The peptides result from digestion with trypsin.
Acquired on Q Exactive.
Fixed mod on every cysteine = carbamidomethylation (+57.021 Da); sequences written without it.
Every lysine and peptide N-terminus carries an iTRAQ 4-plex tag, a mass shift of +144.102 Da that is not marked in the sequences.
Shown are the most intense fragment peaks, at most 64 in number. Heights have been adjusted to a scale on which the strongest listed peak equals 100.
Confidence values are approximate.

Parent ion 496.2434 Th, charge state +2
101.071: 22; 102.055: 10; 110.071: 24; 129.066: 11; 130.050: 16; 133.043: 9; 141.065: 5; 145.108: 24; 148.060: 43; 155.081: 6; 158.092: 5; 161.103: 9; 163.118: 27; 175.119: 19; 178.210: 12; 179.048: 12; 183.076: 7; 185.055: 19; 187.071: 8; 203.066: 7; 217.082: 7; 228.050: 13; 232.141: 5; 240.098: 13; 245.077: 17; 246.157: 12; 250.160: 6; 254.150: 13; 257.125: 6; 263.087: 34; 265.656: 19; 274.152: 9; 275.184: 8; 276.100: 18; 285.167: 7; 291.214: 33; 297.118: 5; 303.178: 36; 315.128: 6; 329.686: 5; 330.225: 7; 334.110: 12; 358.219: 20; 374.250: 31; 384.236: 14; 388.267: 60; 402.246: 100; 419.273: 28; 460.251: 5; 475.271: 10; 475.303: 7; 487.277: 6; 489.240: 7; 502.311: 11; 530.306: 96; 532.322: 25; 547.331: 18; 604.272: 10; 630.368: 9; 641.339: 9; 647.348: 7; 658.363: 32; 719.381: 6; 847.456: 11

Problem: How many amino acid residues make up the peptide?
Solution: Residue count: 8.

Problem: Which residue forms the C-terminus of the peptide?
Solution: Glutamate, E.

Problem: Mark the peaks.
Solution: 101.071: imm Q, 102.055: imm E, 130.050: y1-H2O, 145.108: intact tag, 148.060: y1, 245.077: y2-H2O, 263.087: y2, 275.184: a2, 285.167: b2-H2O, 303.178: b2, 315.128: int(QAD), 374.250: a3, 384.236: b3-H2O, 402.246: b3, 502.311: a4, 530.306: b4, 630.368: a5, 641.339: b5-NH3, 658.363: b5

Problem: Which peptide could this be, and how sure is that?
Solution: GTVQQADE
Confidence: 99%

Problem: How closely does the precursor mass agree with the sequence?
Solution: The theoretical m/z is 496.2443, which gives an error of -1.8 ppm.

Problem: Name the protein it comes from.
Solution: Large ribosomal subunit protein uL6 (Rpl9, P51410), residues 185 to 192 (shared; other genes: 1).

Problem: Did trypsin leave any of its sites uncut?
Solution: None.

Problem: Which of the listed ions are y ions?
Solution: y1 and y2.